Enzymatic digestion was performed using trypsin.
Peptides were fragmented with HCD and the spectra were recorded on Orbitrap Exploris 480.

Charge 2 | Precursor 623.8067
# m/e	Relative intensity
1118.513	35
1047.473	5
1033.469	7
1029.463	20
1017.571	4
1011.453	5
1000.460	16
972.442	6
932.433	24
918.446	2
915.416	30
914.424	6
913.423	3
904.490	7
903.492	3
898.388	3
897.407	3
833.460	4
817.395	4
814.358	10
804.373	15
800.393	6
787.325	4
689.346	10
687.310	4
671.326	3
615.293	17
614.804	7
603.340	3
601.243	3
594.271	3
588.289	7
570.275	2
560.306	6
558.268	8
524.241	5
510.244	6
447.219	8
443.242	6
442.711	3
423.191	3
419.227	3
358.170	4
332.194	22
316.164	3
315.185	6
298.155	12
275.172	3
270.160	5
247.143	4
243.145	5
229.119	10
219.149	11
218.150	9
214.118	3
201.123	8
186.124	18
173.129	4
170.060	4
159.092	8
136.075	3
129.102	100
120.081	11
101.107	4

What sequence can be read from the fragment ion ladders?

Charge 2+ and m/z 623.8067 put the neutral mass of the precursor at 1245.599 Da.

The y series goes from the C-terminus, and its starting value is water plus a proton (19.018):
y2 218.150: +199.132 = a mass that would fit A + K
y3 275.172: +57.022 = G
y4 332.194: +57.022 = G
y5 447.219: +115.025 = D
y6 560.306: +113.087 = L/I
y7 689.346: +129.040 = E
y8 804.373: +115.027 = D
y9 932.433: +128.060 = Q
y10 1118.513: +186.080 = W
Intact peptide (MH+) less the final y ion: 128.09 = K

b series, read from the N-terminus, beginning at a proton (1.007):
b2 315.185: +314.178 = a mass that would fit K + W
b3 443.242: +128.057 = Q
b4 558.268: +115.026 = D
b5 687.310: +129.042 = E
b6 800.393: +113.083 = L/I
b7 915.416: +115.023 = D
b8 972.442: +57.026 = G
b9 1029.463: +57.021 = G
Remainder from the last b ion to MH+ minus water: 199.13 = a mass that would fit A + K

Result: KWQDELDGG<199.132>, incomplete where a mass is shown. L stands for leucine or isoleucine, which have the same mass.

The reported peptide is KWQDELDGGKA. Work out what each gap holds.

- KA: calculated 199.132, observed 199.132
Its calculated mass is 1245.599 Da, and the precursor gives 1245.599.

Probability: 0.99
Labelled peaks: {"a1": 101.107, "imm W": 159.092, "int GK": 186.124, "y2-NH3": 201.123, "y2": 218.150, "int LD": 229.119, "int GGK": 243.145, "y3": 275.172, "b2-NH3": 298.155, "b2": 315.185, "y4": 332.194, "int DGGK": 358.170, "b3": 443.242, "y5": 447.219, "b4": 558.268, "y6": 560.306, "b10-H2O(2+)": 570.275, "precursor-H2O(2+)": 614.804, "precursor-NH3(2+)": 615.293, "b5": 687.310, "y7": 689.346, "b6": 800.393, "y8": 804.373, "b7-H2O": 897.407, "b7-NH3": 898.388, "y9-H2O": 914.424, "b7": 915.416, "y9": 932.433, "b8": 972.442, "b9-H2O": 1011.453, "b9": 1029.463, "y10": 1118.513}